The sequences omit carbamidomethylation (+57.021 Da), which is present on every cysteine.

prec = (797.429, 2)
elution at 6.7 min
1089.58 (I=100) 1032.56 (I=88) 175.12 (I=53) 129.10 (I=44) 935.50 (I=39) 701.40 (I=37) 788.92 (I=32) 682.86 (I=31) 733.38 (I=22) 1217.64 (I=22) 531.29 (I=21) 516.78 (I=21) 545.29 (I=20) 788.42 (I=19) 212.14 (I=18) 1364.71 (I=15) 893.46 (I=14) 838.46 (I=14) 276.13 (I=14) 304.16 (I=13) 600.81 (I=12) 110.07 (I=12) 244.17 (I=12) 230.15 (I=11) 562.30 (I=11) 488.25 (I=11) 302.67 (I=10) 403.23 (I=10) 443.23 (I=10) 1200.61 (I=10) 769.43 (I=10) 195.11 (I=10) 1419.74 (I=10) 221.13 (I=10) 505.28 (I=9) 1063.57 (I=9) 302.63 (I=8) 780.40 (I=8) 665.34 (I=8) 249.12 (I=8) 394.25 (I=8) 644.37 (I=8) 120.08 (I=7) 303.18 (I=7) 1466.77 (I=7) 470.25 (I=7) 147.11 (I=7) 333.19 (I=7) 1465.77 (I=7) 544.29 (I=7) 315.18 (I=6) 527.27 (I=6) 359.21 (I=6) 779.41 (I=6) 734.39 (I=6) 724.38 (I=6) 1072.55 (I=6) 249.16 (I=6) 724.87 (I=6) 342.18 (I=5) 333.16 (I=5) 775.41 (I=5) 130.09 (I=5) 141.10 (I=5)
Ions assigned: 175.12 (y1 +R), 304.16 (y2 +E), 403.23 (y3 +V), 531.29 (y4 +Q), 644.37 (y5 +I), 701.40 (y6 +G), 838.46 (y7 +H), 935.50 (y8 +P), 1032.56 (y9 +P), 516.78 (y9 2+), 1089.58 (y10 +G), 1217.64 (y11 +Q), 1364.71 (y12 +F), 682.86 (y12 2+), 733.38 (y13 2+ +T), 230.15 (b2 +KT), 505.28 (b4 +FQ), 562.30 (b5 +G), 893.46 (b8 +PPH), 1063.57 (b10 +GI), 1419.74 (b13 +QVE), 1072.55 (y10-NH3), 1200.61 (y11-NH3), 600.81 (y11-NH3 2+), 724.38 (y13-H2O 2+), 724.87 (y13-NH3 2+), 212.14 (b2-H2O), 359.21 (b3-H2O), 488.25 (b4-NH3), 544.29 (b5-H2O), 788.42 (precursor-H2O 2+), 788.92 (precursor-NH3 2+), 195.11 (internal PP), 221.13 (internal TF-CO), 249.12 (internal TF), 276.13 (internal FQ), 333.16 (internal FQG), 110.07 (imm(H)), 120.08 (imm(F))
Suggested sequence: KTFQGPPHGIQVER (confidence 99%)
Modifications: none; Share of listed intensity explained: 77%; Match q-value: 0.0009; Neutral mass: 1592.843 Da; Termini: one end was not made by the enzyme; Order not fixed by the main ion series: none

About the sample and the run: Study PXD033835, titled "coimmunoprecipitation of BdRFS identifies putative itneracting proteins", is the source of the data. Taxonomy: Brachypodium distachyon. The sample: material: leaf; health: healthy; extract: co-immunoprecipitation eluate, in-gel trypsin digest. The protease here was trypsin. The spectra come from Q Exactive HF, and fragmentation was by HCD.